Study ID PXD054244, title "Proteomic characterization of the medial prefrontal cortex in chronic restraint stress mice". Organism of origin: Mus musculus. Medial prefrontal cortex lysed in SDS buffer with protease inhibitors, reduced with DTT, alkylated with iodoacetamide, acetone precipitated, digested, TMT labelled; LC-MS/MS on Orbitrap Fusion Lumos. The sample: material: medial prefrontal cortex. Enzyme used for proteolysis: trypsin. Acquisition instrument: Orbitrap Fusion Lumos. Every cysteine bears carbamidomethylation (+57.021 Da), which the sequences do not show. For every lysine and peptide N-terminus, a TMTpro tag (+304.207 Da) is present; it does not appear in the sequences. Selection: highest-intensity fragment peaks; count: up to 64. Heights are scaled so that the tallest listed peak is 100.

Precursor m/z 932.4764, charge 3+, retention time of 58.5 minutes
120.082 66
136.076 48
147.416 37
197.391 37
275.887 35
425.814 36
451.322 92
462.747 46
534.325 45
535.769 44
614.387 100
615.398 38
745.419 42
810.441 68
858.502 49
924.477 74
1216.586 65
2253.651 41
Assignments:
451.322,y1 +K
614.387,y2 +Y
745.419,y3 +M
858.502,y4 +L
534.325,b2 +QT
810.441,b4 +FE
924.477,b5 +N
1216.586,b7 +YE
120.082,Imm-F
136.076,Imm-Y
Best candidate: QTFENYEMNSFEILMYK
Probability correct: 99%
Share of listed intensity explained: 67% | Bonds covered: 8 of 16 | Source protein: Voltage-gated delayed rectifier potassium channel KCNH1 (Kcnh1, Q60603) | Protein positions: 85-101 | Measured neutral mass: 2794.407 Da | Order taken from the database: Q1-T2, F3-E4, Y6-E7, M8-I13